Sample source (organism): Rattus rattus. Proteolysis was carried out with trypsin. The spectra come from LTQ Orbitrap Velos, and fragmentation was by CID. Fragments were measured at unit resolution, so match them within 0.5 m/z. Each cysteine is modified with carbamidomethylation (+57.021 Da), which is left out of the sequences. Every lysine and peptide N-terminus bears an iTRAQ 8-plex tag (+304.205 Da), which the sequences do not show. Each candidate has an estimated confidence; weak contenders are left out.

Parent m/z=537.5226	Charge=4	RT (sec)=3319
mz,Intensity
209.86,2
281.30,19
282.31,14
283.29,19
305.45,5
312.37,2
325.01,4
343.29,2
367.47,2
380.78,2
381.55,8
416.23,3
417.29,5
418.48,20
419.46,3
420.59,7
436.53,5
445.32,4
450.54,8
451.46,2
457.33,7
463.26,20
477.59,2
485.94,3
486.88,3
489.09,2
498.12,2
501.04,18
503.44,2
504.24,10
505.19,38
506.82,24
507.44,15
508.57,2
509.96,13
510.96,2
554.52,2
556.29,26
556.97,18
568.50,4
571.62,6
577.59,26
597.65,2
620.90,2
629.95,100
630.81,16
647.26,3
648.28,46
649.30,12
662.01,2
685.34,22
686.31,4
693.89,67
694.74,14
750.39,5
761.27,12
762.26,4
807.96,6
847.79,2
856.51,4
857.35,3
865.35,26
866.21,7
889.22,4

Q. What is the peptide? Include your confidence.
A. IDDLQM(ox)VLNQTEDHR (0.99)

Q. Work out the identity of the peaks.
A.
- 418.48: b1
- 419.46: b1 13C
- 463.26: y11 3+
- 505.19: a2
- 506.82: y8 2+
- 556.29: y4 or y9 2+
- 568.50: b7 2+
- 577.59: y14 3+
- 629.95: y10 2+
- 648.28: b3
- 649.30: b3 13C
- 693.89: y11 2+
- 750.39: y12 2+
- 761.27: b4
- 762.26: b4 13C
- 807.96: y13 2+
- 865.35: y14 2+

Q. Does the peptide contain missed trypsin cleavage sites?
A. Missed cleavages: none.

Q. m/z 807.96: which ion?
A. The identity of the m/z 807.96 peak is y13 2+: the last 13 residues (DLQMVLNQTEDHR), charge 2+.